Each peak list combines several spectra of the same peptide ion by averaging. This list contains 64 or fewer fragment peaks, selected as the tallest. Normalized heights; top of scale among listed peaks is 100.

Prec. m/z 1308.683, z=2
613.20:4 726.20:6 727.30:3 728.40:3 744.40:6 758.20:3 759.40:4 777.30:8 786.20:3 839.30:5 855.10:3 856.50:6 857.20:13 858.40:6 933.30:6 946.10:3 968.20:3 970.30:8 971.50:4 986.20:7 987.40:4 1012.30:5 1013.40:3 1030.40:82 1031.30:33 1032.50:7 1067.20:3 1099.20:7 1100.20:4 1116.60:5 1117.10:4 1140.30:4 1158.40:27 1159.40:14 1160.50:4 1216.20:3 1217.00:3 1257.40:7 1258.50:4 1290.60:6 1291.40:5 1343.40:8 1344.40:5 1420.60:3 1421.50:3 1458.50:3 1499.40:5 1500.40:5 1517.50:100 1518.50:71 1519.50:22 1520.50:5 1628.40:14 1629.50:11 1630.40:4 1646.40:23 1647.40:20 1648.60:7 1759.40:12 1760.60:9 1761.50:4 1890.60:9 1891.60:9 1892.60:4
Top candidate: LAAEVLEMIEPYVKPGVSTGELDR (very high)
Mods: none
Formula: C116H190N28O38S
Species: Escherichia coli
Ions assigned: 777.30: y7 | 933.30: y9 | 1030.40: y10 | 1158.40: y11 | 1257.40: y12 | 1420.60: y13 | 1517.50: y14 | 1646.40: y15 | 1890.60: y17 | 1116.60: y20²⁺ | 726.20: b7 | 857.20: b8 | 970.30: b9 | 1099.20: b10 | 1458.50: b13 | 1012.30: y10-H2O | 1140.30: y11-H2O | 839.30: b8-H2O | 727.30: b7 iso1 | 1031.30: y10 iso1 | 1100.20: b10 iso1 | 1159.40: y11 iso1 | 1258.50: y12 iso1 | 1421.50: y13 iso1 | 1518.50: y14 iso1 | 1647.40: y15 iso1 | 1891.60: y17 iso1

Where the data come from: The sample is from Escherichia coli. Fragment ions were generated by CID. Fragments were measured at unit resolution, so match them within 0.5 m/z.